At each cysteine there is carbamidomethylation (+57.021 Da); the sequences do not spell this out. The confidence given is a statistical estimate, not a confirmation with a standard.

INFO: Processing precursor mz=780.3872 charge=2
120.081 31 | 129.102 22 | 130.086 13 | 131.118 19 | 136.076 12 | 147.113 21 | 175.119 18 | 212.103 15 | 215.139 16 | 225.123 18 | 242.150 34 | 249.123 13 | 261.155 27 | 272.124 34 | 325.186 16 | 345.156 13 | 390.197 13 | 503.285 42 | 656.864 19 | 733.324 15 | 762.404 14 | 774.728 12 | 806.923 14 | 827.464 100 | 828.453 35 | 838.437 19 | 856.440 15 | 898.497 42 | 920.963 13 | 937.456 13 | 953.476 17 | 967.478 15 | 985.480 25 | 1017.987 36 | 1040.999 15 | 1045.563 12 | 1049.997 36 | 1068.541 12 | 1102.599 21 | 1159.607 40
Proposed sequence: VGDEGGFAPNILENK (0.99)
Modifications: none
Share of listed intensity explained: 51%
Bonds covered: 10 of 14
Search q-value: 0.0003
Termini: one end was not made by the enzyme
Residues whose order the peaks leave open: V1-D3, P9-I11
Fragment ions:
120.081 31 = imm. F | 129.102 22 = a2 | 130.086 13 = y1-NH3 | 131.118 19 = none | 136.076 12 = none | 147.113 21 = y1 | 175.119 18 = none | 212.103 15 = internal PN | 215.139 16 = none | 225.123 18 = none | 242.150 34 = none | 249.123 13 = none | 261.155 27 = y2 | 272.124 34 = b3 | 325.186 16 = internal PNI | 345.156 13 = none | 390.197 13 = y3 | 503.285 42 = y4 | 656.864 19 = none | 733.324 15 = b8 | 762.404 14 = none | 774.728 12 = none | 806.923 14 = none | 827.464 100 = y7 | 828.453 35 = none | 838.437 19 = none | 856.440 15 = none | 898.497 42 = y8 | 920.963 13 = none | 937.456 13 = none | 953.476 17 = none | 967.478 15 = none | 985.480 25 = none | 1017.987 36 = none | 1040.999 15 = none | 1045.563 12 = y9 | 1049.997 36 = none | 1068.541 12 = none | 1102.599 21 = y10 | 1159.607 40 = y11

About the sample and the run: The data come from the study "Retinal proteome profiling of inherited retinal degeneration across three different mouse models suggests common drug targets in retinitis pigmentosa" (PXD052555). The biological material was derived from Mus musculus. Sample details: material: retina; genotype: wild type; health: healthy; time: postnatal day 38; setting: dark rearing to postnatal day 28, then cyclic light rearing for 9 days; sex: female. Enzyme: trypsin. The spectra come from Q Exactive, and fragmentation was by HCD.